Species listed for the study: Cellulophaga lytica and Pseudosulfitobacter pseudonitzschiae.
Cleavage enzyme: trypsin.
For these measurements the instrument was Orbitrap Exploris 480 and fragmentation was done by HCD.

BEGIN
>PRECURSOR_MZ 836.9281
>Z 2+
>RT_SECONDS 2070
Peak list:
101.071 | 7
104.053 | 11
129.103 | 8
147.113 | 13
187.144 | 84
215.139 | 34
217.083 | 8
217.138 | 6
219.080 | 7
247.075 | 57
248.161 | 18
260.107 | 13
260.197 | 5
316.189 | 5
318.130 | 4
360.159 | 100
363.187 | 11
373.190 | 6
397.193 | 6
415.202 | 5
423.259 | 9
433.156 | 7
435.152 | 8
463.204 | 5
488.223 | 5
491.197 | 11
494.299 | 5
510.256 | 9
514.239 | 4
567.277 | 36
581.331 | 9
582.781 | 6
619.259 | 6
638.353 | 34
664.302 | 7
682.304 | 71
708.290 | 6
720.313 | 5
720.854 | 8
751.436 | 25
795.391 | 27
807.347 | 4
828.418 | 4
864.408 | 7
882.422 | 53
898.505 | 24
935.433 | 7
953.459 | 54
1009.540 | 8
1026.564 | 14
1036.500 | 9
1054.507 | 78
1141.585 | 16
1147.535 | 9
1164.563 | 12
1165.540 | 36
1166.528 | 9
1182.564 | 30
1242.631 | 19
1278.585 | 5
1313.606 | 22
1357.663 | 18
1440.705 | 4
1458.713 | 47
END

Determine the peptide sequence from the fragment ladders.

Neutral precursor mass: 1671.842 Da, from m/z 836.9281 at charge 2+.

y ladder from the C-terminus, baseline water + proton = 19.018:
y1 147.113: +128.095 = K
y2 260.197: +113.084 = L/I
y3 423.259: +163.062 = Y
y4 494.299: +71.040 = A
y5 581.331: +87.032 = S
y6 638.353: +57.022 = G
y7 751.436: +113.083 = L/I
y8 898.505: +147.069 = F
y9 1026.564: +128.059 = Q
y10 1141.585: +115.021 = D
y11 1242.631: +101.046 = T
y12 1357.663: +115.032 = D
y13 1458.713: +101.050 = T
From the last y ion up to MH+: 214.14 = a gap, perhaps L/I + T

Reading the b ions from the N-terminus, with a proton (1.007) as the start:
b2 215.139: +214.132 = a gap, perhaps L/I + T
b3 316.189: +101.050 = T

So far the sequence reads <214.132>TDTDQFLGSAYLK, with masses in place of the unread parts. Any L could be I.

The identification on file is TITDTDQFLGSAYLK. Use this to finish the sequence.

214.132: TI, 214.132 by calculation
The whole peptide comes to 1671.836 Da, against 1671.842 measured.

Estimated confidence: 99%
Annotated peaks:
Q immonium 101.071
y1-H2O 129.103
y1 147.113
a2 187.144
b2 215.139
y2 260.197
b3 316.189
TDT internal 318.130
y3 423.259
TDTD internal 433.156
y4 494.299
y5 581.331
y6 638.353
y13-H2O(2+) 720.854
y7 751.436
precursor-NH3(2+) 828.418
y8 898.505
y9-NH3 1009.540
y9 1026.564
y10 1141.585
y11 1242.631
y12 1357.663
y13-H2O 1440.705
y13 1458.713